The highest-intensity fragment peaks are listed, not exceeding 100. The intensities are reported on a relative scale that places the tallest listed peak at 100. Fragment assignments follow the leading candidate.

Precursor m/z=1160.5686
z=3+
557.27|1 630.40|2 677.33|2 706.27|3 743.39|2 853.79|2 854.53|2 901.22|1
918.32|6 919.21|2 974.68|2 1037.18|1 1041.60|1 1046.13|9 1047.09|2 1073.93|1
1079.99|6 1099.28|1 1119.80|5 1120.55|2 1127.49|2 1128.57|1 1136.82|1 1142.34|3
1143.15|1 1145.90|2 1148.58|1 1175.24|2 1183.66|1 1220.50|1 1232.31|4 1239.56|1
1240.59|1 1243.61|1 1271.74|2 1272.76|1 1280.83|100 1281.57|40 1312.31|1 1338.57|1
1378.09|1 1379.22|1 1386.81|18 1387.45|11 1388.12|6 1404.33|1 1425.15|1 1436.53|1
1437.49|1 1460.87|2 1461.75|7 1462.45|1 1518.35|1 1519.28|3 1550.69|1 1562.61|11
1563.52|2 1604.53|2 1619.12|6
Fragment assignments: 1127.49 y10; 1046.13 y19++; 1232.31 y22++; 1280.83 y23++; 1386.81 y25++; 1271.74 y23-H2O++; 1128.57 y10 isotope
Match: IQISDC[Trioxidation]PDPPQFPTVEDIGHDSLALLWTAPR (0.90)
Formula: C154H235N39O51S | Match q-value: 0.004 | Organism: Bemisia tabaci | Measured neutral mass: 3478.684 Da | Order not fixed by the main ion series: I1-C6, P7-D8, P10-F12, P13-D21, S22-R31

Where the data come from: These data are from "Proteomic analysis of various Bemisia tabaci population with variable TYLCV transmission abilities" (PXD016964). The sample originates from Bemisia tabaci. Recorded for this sample: material: whole adult insects; medium: cotton seedlings. Proteins were cut into peptides with trypsin. Mass spectrometer: LTQ Orbitrap Velos. Fragment masses are of low resolution, good to about 0.5 m/z.